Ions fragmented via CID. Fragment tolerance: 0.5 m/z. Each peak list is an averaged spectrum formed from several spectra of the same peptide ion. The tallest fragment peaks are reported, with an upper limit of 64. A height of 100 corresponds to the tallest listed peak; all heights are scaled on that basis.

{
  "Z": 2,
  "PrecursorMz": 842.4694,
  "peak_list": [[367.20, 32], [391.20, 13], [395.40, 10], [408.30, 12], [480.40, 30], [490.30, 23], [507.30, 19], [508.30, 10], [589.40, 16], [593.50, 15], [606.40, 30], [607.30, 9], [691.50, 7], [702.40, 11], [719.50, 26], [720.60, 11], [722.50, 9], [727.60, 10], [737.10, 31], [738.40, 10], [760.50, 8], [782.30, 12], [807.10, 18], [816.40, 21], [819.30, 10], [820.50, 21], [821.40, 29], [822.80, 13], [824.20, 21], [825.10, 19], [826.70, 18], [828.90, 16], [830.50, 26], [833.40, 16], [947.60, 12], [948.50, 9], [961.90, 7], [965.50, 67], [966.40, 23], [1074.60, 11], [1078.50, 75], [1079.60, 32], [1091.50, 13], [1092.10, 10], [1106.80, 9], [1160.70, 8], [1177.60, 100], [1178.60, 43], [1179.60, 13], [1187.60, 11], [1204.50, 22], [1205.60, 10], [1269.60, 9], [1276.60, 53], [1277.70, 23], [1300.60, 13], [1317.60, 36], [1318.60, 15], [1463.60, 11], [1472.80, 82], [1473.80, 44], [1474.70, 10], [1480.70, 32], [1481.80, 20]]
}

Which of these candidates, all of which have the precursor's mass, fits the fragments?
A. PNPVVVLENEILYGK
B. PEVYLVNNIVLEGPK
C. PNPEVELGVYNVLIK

A: PNPVVVLENEILYGK. Tally of matched b and y ions: 19 for A, 0 for B and 2 for C.

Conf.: very strong
Ion assignments:
m/z 367.20: y3
m/z 480.40: y4
m/z 593.50: y5
m/z 722.50: y6
m/z 965.50: y8
m/z 1078.50: y9
m/z 1177.60: y10
m/z 1276.60: y11
m/z 1472.80: y13
m/z 737.10: y13++
m/z 408.30: b4
m/z 507.30: b5
m/z 606.40: b6
m/z 719.50: b7
m/z 1091.50: b10
m/z 1204.50: b11
m/z 1317.60: b12
m/z 1480.70: b13
m/z 819.30: y7-NH3
m/z 391.20: b4-NH3
m/z 490.30: b5-NH3
m/z 702.40: b7-NH3
m/z 830.50: b8-H2O
m/z 1074.60: b10-NH3
m/z 1187.60: b11-NH3
m/z 1300.60: b12-NH3
m/z 691.50: a7
m/z 589.40: b6-NH3 or y10++
m/z 833.40: p-H2O++
m/z 607.30: b6 isotope
m/z 720.60: b7 isotope
m/z 966.40: y8 isotope
m/z 1079.60: y9 isotope
m/z 1178.60: y10 isotope
m/z 1205.60: b11 isotope
m/z 1277.70: y11 isotope
m/z 1318.60: b12 isotope
m/z 1473.80: y13 isotope
m/z 1481.80: b13 isotope